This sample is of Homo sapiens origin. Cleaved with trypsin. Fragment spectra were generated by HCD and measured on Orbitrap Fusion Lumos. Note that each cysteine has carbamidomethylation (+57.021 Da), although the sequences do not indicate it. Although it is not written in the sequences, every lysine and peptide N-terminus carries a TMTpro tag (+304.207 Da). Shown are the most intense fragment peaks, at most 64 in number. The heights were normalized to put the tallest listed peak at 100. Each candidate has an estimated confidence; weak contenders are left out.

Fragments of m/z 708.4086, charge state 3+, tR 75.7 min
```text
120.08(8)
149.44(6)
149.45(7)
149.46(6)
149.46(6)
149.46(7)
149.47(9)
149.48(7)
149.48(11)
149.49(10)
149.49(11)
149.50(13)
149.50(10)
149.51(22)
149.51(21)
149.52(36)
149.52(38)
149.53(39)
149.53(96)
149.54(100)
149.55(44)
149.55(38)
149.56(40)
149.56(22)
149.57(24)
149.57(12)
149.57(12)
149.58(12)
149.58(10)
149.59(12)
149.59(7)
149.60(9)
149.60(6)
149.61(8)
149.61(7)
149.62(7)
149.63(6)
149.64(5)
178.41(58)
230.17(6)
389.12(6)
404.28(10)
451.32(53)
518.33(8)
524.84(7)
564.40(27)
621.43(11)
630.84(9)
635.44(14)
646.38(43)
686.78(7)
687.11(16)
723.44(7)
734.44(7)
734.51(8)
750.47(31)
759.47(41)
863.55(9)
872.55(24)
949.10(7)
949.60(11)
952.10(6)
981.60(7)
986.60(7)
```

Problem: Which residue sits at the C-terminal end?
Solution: That is lysine (K).

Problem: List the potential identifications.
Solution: VNQIINNCIDALK (very strong)

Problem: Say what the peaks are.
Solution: y1 = 451.32; b3 = 646.38; b4 = 759.47; y4 = 750.47; y2 = 564.40; b5 = 872.55; y3 = 635.44; b1 = 404.28; y5 = 863.55; b2 = 518.33; b6 = 986.60; internal NNC = 389.12

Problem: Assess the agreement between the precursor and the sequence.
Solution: Calculated m/z 708.4095 implies an error of -1.2 ppm.

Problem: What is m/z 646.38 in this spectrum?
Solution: m/z 646.38 is labelled b3, which refers to the first 3 residues (VNQ), charge 1+.

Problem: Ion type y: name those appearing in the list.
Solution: y1, y2, y3, y4 and y5.